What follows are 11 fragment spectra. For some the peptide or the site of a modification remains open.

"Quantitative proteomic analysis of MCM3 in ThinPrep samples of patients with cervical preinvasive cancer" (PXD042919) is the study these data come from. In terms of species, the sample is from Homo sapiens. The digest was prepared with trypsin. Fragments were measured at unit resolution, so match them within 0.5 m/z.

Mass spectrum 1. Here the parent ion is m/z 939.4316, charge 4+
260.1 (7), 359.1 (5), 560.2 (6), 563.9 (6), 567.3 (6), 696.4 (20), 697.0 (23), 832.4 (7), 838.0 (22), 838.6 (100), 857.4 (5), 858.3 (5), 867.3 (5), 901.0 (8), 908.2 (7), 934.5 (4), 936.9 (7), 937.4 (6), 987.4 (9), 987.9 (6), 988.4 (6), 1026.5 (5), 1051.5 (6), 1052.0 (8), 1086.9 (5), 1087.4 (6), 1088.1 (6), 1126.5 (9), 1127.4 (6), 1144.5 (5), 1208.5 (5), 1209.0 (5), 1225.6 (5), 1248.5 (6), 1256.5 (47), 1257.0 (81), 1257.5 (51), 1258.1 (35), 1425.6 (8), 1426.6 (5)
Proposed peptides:
  MQVSNPEAGETVPGGQAQTGASTESGRQEWSSTHPR (90%)
Fragment assignments:
ion	m/z
y24^2	1257.0
y24^3	838.0
b11-18	1126.5
y18^2	987.4
b2	260.1
y17^2	936.9
y19^2	1051.5
b5	560.2
y20^2	1086.9
b10-17	1026.5
b11	1144.5
b3	359.1
b12-18	1225.6
b8	857.4

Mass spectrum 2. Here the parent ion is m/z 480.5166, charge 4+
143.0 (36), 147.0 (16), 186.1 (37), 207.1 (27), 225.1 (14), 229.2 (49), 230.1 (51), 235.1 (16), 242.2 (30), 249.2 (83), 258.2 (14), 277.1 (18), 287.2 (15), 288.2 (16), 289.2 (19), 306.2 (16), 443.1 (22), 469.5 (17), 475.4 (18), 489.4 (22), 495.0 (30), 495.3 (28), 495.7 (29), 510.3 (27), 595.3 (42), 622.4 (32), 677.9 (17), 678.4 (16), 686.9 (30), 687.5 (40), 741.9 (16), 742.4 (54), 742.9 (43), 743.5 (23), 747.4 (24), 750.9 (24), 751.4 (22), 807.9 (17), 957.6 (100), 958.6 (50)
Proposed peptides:
  AAYLQETGKPLDE(+14.02)TLKK (60%)
  AAYLQETGKPLD(+14.02)ETLKK (25%)
  AAYLQETGKPLDETLK(+14.02)K (5%)
These differ only in where the modification sits.
Fragment assignments for the leading candidate:
ion	m/z
y8	957.6
y8+i	958.6
b2	143.0
y11^2	622.4
y12^2	686.9
y13^2	750.9
y6	747.4
y4	489.4
y14^2	807.9
y12-18^2	677.9
y1	147.0
b3	306.2
b3-18	288.2
y2-17	258.2

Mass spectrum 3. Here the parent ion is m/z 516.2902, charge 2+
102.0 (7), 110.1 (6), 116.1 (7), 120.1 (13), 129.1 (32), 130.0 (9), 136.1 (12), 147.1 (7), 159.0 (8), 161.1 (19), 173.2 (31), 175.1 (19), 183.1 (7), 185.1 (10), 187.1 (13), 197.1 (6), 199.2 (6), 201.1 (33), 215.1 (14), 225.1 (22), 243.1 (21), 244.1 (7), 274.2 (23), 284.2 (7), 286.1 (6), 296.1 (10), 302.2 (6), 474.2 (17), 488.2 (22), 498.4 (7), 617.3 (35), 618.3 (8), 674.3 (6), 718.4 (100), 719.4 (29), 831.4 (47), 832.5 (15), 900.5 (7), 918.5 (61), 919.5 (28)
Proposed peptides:
  ISITE(+14.02)GIER (65%)
  ISITEGIE(+14.02)R (20%)
These differ only in where the modification sits.
Fragment assignments for the leading candidate:
ion	m/z
y6	718.4
y8	918.5
y7	831.4
y5	617.3
b2	201.1
a2	173.2
y6+i	719.4
y8+i	919.5
y1	175.1
y4	474.2
y7+i	832.5
b3-18	296.1
y5+i	618.3
b2-18	183.1
y8-18	900.5

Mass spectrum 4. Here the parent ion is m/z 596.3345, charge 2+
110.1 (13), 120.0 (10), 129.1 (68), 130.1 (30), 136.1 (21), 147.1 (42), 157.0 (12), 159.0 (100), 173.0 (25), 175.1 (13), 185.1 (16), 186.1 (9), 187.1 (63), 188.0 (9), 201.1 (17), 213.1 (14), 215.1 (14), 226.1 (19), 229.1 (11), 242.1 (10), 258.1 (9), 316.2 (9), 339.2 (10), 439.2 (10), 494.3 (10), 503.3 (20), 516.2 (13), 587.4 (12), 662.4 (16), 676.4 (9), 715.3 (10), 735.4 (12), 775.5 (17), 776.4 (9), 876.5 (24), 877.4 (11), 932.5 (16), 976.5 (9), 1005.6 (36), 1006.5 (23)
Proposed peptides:
  SVETLKE(+14.02)MIK (85%)
  SVETLK(+14.02)EMIK (5%)
These differ only in where the modification sits.
Fragment assignments for the leading candidate:
ion	m/z
a2	159.0
y1-18	129.1
b2	187.1
y1	147.1
y8	1005.6
y7	876.5
y8+i	1006.5
y8^2	503.3
y6	775.5
y5	662.4
b8	932.5
y4-18	516.2
prec-18^2	587.4
y7+i	877.4
y2-18	242.1
b3	316.2
y6+i	776.4

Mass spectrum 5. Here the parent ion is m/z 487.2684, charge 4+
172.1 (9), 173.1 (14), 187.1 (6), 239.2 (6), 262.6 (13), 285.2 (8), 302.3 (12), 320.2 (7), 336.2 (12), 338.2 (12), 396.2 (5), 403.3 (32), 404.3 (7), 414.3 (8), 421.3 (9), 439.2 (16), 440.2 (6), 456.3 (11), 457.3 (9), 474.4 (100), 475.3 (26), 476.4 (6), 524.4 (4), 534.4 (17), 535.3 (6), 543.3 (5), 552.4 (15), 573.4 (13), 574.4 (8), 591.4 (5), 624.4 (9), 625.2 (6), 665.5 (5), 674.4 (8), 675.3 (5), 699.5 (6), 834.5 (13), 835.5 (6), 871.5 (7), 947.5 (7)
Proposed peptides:
  SLHTLFGDKLC(+57.02)TVATLR(+14.02) (90%)
Fragment assignments:
ion	m/z
y4	474.4
y3	403.3
y4+i	475.3
b5-18	534.4
b4	439.2
b5	552.4
a2	173.1
y5	573.4
y7	834.5
y2	302.3
b3	338.2
y4-18	456.3
y11^2	624.4
y1-17	172.1
b4-18	421.3
y2-17	285.2
y6	674.4
b8	871.5
y3+i	404.3
y8	947.5
b3-18	320.2
b4+i	440.2
b6	699.5
y7+i	835.5
b5-18+i	535.3
a5	524.4

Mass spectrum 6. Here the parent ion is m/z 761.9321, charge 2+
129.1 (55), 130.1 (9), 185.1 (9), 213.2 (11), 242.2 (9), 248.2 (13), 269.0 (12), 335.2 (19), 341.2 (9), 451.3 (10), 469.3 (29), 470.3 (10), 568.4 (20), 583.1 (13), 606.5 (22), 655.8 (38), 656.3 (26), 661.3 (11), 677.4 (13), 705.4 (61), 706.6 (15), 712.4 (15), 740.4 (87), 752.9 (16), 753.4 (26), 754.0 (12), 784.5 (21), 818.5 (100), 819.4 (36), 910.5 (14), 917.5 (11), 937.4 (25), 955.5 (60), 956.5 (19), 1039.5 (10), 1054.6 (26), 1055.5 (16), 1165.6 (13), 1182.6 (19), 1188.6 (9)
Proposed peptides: unidentified

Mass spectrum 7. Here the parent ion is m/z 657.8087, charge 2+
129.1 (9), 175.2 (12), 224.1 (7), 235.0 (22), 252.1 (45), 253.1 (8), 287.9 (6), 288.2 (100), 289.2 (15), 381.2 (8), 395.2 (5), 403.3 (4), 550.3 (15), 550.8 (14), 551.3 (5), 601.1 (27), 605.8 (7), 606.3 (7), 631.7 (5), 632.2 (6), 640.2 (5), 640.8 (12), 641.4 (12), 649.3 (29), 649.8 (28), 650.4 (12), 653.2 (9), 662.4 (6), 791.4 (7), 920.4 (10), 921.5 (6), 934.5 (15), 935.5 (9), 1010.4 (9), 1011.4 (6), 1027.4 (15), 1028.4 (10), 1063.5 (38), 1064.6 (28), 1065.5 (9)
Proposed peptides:
  NHEE(+14.02)EMKDLR (60%)
  NHE(+14.02)EEMKDLR (20%)
  NHEEE(+14.02)MKDLR (5%)
These differ only in where the modification sits.
Fragment assignments for the leading candidate:
ion	m/z
y2	288.2
b2	252.1
y8	1063.5
y8+i	1064.6
y9^2	601.1
b2-17	235.0
y7	934.5
b8	1027.4
y1	175.2
b8+i	1028.4
b8-17	1010.4
b5	653.2
y7+i	935.5
b3	381.2
y6	791.4
a2	224.1
y5	662.4
b8-17+i	1011.4
y3	403.3

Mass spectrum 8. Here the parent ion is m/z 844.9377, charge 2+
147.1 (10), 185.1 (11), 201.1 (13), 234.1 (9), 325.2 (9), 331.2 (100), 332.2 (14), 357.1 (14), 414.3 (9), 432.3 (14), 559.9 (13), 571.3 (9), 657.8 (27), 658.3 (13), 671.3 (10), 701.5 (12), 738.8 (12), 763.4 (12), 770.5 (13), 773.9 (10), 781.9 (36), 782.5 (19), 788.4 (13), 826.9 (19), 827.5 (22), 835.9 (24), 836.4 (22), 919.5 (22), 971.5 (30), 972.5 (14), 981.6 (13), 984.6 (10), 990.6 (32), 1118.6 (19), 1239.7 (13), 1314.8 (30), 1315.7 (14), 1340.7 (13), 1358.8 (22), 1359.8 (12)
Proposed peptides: unidentified

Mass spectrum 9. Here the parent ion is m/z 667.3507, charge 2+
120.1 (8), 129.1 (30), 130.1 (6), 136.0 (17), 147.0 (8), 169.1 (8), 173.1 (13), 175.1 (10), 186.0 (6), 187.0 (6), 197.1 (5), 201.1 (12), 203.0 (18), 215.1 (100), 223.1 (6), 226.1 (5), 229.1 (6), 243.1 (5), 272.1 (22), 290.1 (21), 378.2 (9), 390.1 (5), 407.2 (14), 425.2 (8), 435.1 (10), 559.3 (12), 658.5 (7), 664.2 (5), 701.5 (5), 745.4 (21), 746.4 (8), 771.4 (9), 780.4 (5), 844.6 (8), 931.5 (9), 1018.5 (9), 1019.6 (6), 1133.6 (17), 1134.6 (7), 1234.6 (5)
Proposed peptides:
  VTDSSVSVQLR(+14.02)E (50%)
  VTDSSVSVQLRE(+14.02) (40%)
These differ only in where the modification sits.
Fragment assignments for the leading candidate:
ion	m/z
y6	745.4
y10	1133.6
a2	173.1
y4	559.3
b2	201.1
y9	1018.5
y8	931.5
y6+i	746.4
y7	844.6
y10+i	1134.6
y9+i	1019.6
y11	1234.6

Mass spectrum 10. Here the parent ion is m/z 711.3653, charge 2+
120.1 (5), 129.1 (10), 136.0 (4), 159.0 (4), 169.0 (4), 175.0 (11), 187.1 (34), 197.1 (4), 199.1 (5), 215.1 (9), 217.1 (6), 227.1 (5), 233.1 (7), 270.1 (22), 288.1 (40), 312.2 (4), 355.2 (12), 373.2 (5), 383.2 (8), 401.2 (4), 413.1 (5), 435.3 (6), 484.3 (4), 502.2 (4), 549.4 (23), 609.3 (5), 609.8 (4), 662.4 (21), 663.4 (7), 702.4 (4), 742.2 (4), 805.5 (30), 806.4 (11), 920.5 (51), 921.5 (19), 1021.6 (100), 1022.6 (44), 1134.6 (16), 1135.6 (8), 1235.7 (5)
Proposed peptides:
  ADTLTDE(+14.02)INFLR (90%)
Fragment assignments:
ion	m/z
y8	1021.6
y7	920.5
y8+i	1022.6
b3	288.1
b2	187.1
y6	805.5
y4	549.4
b3-18	270.1
y5	662.4
y7+i	921.5
y9	1134.6
y1	175.0
y6+i	806.4
b4-18	383.2
y9+i	1135.6
y5+i	663.4
y3	435.3
immonium F	120.1
y10	1235.7
a4	373.2
b4	401.2
b2-18	169.0
b5	502.2
a2	159.0
prec-18^2	702.4
b7-18	742.2
b5-18	484.3

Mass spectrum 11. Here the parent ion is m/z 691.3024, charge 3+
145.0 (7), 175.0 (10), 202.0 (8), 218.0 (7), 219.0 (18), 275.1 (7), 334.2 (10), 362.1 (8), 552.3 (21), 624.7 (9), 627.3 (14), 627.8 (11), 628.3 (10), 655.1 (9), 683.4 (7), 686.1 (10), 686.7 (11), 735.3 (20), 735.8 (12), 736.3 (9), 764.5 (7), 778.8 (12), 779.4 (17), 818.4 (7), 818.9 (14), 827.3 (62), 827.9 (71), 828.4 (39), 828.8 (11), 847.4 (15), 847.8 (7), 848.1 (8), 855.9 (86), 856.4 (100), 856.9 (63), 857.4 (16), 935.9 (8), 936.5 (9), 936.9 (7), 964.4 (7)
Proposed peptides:
  SGGC(+57.02)GPSSEGGC(+57.02)FLNHHRR (90%)
Fragment assignments:
ion	m/z
y15^2	855.9
y14^2	827.9
y14^3	552.3
y12^2	735.3
y10^2	627.3
y13^2	778.8
y1	175.0
a4	334.2
b3	202.0
y16^2	935.9
b4	362.1
y17^2	964.4
y14-18^2	818.4
b2	145.0